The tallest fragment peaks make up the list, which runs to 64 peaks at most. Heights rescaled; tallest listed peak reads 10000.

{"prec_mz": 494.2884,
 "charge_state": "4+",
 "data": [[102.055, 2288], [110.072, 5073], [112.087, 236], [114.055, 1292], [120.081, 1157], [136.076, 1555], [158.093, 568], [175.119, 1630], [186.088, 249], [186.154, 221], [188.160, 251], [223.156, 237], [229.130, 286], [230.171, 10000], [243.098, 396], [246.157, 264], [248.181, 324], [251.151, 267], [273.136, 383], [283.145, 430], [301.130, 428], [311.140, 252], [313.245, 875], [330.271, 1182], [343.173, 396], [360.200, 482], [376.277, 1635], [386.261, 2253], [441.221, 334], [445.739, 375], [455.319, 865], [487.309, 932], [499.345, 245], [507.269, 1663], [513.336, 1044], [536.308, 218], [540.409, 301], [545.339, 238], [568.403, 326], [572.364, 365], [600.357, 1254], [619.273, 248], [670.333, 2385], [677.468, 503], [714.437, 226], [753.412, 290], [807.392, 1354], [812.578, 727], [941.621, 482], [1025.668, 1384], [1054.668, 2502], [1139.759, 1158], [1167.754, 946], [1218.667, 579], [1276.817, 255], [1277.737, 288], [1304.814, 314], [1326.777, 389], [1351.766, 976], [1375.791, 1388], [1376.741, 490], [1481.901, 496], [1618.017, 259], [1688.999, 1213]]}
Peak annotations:
102.055,E immonium
110.072,H immonium
112.087,R-NH3 immonium
114.055,b1
120.081,F immonium
136.076,Y immonium
158.093,y1-NH3
175.119,y1
229.130,y2-NH3
230.171,whole tag
243.098,b2
246.157,y2
343.173,y3-NH3
360.200,y3
507.269,y4
568.403,internal-PK(tmt)L
572.364,a3
600.357,b3
670.333,y5
807.392,y6
812.578,internal-K(tmt)PK(tmt)
941.621,internal-EK(tmt)PK(tmt)
1054.668,b5
1139.759,a6
1167.754,b6
1276.817,a7
1277.737,y8
1304.814,b7
Possible sequences:
- (ac)-AEK(tmt)PK(tmt)LHYFNAR | 99%
Modifications: acetylation on the N-terminus, a TMT 6/10/11-plex tag on K3 and a TMT 6/10/11-plex tag on K5
Chemical formula: C86[13C]8H146N22[15N]2O22
Precursor mass error: -0.4 ppm
Intensity explained: 64%
Backbone bonds with an ion: 11 of 11
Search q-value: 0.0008
Organism: Homo sapiens
Measured neutral mass: 1973.124 Da
Residues the ladder does not order: none

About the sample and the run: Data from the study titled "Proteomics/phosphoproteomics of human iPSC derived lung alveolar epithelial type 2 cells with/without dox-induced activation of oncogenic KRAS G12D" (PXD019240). The sample comes from Homo sapiens. Recorded for this sample: strain: iPSC line with NKX2-1 GFP and SFTPC tdTomato reporters; material: iPSC-derived alveolar epithelial type 2 cells; genotype: doxycycline-inducible KRAS G12D in AAVS1; extract: whole proteome; tmt mix: doxycycline vs vehicle. The sample was digested using trypsin. The mass spectrometer used for acquisition was Q Exactive HF-X. Peaks come from MaxQuant's processed lists, in which most multiply charged fragments are given as 1+.